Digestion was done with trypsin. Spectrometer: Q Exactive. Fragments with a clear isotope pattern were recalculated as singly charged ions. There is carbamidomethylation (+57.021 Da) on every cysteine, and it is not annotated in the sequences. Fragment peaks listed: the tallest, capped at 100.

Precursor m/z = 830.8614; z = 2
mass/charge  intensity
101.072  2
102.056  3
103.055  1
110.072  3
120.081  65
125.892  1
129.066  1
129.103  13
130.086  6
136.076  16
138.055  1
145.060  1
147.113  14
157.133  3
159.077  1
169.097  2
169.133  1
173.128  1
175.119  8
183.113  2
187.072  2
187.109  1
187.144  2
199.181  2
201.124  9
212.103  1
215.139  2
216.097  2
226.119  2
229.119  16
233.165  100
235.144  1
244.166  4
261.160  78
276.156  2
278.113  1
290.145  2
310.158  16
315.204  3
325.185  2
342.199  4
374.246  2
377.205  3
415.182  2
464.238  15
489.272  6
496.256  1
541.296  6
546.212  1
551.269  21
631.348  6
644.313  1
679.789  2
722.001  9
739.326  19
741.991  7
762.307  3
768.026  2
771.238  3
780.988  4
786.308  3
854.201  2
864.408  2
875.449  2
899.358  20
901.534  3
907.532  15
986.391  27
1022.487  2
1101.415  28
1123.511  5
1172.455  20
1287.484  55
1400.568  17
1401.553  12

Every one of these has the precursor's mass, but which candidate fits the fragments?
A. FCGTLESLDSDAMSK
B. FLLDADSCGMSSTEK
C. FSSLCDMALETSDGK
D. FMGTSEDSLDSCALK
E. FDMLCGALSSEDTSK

Result: B, FLLDADSCGMSSTEK.

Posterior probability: 99%
Peak labels: imm E = 102.056, imm F = 120.081, y1-H2O = 129.103, y1-NH3 = 130.086, y1 = 147.113, int DA-CO = 159.077, int DA = 187.072, int LD-CO = 201.124, int LD = 229.119, a2 = 233.165, b2 = 261.160, y2 = 276.156, b3 = 374.246, y3 = 377.205, int LDAD = 415.182, y4 = 464.238, b4 = 489.272, y5 = 551.269, y7 = 739.326, y8 = 899.358, y9 = 986.391, y10 = 1101.415, y11 = 1172.455, y12 = 1287.484, y13 = 1400.568